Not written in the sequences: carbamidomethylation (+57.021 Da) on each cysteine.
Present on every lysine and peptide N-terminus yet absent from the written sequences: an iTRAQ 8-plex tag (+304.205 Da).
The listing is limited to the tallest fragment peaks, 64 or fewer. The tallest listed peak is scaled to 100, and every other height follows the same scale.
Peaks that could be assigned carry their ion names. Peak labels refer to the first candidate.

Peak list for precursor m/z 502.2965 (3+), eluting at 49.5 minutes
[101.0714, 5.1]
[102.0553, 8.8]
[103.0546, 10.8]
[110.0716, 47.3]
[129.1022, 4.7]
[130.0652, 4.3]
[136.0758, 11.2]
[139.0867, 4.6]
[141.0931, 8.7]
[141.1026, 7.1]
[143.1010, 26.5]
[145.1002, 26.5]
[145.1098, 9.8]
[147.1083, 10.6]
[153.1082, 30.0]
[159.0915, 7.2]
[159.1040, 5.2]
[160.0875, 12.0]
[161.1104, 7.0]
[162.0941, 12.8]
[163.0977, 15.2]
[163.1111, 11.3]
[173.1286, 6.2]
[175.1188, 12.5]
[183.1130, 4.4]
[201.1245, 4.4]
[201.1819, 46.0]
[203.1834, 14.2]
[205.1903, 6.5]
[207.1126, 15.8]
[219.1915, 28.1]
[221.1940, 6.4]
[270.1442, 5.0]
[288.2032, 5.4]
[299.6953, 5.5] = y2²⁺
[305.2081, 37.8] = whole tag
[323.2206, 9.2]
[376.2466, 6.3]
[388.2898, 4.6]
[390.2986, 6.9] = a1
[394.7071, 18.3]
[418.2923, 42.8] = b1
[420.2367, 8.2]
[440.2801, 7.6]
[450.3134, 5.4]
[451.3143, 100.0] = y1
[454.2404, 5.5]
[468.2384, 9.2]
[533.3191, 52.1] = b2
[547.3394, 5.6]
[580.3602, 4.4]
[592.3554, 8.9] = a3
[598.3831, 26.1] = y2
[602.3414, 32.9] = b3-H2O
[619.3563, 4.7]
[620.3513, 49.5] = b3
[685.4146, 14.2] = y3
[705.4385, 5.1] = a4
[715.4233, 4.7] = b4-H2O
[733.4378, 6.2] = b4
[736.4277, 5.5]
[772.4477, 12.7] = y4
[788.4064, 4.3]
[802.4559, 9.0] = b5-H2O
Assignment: IDSLSSFK (99%)
Explained intensity: 43%
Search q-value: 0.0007
Taxon: Homo sapiens
Observed mass: 1503.868 Da

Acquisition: Organism: Homo sapiens. The study looks for proteins that differ in uterosacral ligament connective tissue between women with pelvic organ prolapse and control women. Tissue from four prolapse patients and four controls was labelled with iTRAQ, and the labelled samples were pooled and analysed together; candidates were checked by western blot. Experimental condition: material: uterosacral ligament connective tissue. Proteolysis: trypsin. Instrument used: Q Exactive.